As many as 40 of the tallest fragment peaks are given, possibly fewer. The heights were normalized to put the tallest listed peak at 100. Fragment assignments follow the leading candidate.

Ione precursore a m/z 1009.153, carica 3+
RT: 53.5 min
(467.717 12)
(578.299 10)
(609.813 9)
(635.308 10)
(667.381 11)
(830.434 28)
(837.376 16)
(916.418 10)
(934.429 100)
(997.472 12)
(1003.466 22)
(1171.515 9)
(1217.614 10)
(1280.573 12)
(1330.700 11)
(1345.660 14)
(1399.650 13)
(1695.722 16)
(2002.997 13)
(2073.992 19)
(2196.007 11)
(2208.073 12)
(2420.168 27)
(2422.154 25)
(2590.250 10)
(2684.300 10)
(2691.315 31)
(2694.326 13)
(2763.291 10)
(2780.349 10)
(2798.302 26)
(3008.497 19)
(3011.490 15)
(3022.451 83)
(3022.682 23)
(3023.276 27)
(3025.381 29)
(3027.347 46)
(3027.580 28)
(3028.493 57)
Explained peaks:
578.30  y(5)
837.38  y(8) +N[Deamidated]GS
934.43  y(9) +P
467.72  y(9)++
1280.57  y(13)
1695.72  y(17)
2196.01  y(23)
2798.30  y(29)
1399.65  y(29)++
667.38  b(7)
830.43  b(8) +Y
1217.61  b(13)
1330.70  b(14) +I
916.42  y(9)-H2O
1171.52  y(24)-NH3++
2073.99  b(22)-H2O
1003.47  parent-NH3+++
Sequences that fit:
#1 INPVATAYSTAGAIGGWDSSTAPN[Deamidated]GSWSASK, probability 0.85
PTMs: deamidation on N24
Elemental formula: C132H197N35O47
Calculated monoisotopic mass: 3024.4101 Da
Bonds covered: 9 of 30
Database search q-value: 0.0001
Species: Chryseobacterium nematophagum
Residues the ladder does not order: I1-N2, P3-A7, S9-A13, G15-D18, S19-A22, N24-S26, W27-K31

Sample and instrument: The sample under study is from Chryseobacterium nematophagum. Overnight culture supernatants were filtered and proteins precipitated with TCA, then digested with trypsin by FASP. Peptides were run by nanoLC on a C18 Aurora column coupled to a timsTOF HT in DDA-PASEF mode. Experimental condition: material: culture supernatant (secreted proteins); time: overnight culture; extract: TCA precipitation. The digesting enzyme was trypsin. Data were collected on timsTOF HT.